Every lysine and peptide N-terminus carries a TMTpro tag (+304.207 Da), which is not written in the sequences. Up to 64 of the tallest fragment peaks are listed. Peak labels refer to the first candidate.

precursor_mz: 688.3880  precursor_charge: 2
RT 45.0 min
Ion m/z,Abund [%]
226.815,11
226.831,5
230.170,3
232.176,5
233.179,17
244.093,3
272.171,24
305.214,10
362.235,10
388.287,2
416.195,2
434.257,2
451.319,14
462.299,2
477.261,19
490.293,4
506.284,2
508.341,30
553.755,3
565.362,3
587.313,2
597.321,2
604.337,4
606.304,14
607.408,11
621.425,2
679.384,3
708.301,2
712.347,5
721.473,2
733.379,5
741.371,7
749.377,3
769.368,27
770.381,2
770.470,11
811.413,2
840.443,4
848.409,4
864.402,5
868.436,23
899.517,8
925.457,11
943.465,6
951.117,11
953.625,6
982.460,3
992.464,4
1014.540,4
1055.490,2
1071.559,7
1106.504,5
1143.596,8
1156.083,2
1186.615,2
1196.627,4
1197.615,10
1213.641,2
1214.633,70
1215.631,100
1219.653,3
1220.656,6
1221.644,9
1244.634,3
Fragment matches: [(508.341, "y2"), (769.368, "b4"), (868.436, "b5"), (477.261, "b2"), (451.319, "y1"), (606.304, "b3"), (770.470, "y4"), (607.408, "y3"), (925.457, "b6"), (305.214, "tag ion"), (362.235, "b1"), (899.517, "y5"), (741.371, "a4"), (840.443, "a5"), (1014.540, "y6"), (679.384, "prec-H2O(2+)")]
ID: GDEYVGK
Posterior probability: 99%
Calculated monoisotopic mass: 1374.7640 Da | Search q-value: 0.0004 | Observed mass: 1374.761 Da

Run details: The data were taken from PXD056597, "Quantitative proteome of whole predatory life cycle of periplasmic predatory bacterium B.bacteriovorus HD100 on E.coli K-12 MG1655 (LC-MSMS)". The sample was taken from Bdellovibrio bacteriovorus HD100. Sample details: strain: HD100 and K-12 MG1655; material: cell pellet; genotype: wild type; medium: Ca/HEPES buffer. Peptides were produced with trypsin as the protease. Note that the instrument was Orbitrap Fusion Lumos.